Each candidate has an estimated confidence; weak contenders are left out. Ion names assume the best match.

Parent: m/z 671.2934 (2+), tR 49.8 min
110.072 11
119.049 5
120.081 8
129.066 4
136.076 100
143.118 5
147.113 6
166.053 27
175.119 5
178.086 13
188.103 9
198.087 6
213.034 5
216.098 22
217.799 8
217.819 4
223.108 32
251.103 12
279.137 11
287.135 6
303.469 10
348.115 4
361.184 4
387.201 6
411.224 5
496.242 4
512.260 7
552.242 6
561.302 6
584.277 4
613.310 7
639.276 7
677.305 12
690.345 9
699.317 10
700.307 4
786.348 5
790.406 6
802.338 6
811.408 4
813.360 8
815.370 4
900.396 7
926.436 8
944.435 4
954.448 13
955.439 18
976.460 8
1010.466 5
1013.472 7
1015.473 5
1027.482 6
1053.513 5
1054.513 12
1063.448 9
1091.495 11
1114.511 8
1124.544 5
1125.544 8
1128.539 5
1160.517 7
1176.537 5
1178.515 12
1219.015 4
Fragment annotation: 136.076 Y immonium | 223.108 a2 | 166.053 y1 | 1178.515 y10 | 251.103 b2 | 677.305 y5 | 279.137 y2 | 110.072 H immonium | 1091.495 y9 | 1063.448 b9 | 120.081 F immonium | 976.460 y8 | 1114.511 y10-CH4SO | 1160.517 y10-H2O | 512.260 int. IHFN | 613.310 y5-CH4SO | 802.338 b7 | 1027.482 y9-CH4SO | 1176.537 b10 | 348.115 b3-H2O
Hits:
1) YSDGEIHFNLM(ox) (prob. 99%)
Calculated mass: 1340.5707 Da
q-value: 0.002
Organism: Drosophila melanogaster
Observed mass: 1340.572 Da

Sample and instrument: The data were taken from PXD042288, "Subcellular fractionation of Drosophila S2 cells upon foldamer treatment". The sample under study is from Drosophila melanogaster. Conditions of this sample: material: cultured cells; medium: Schneider's Drosophila medium; time: 48 h. The digestion used trypsin. These are HCD spectra acquired on Q Exactive HF.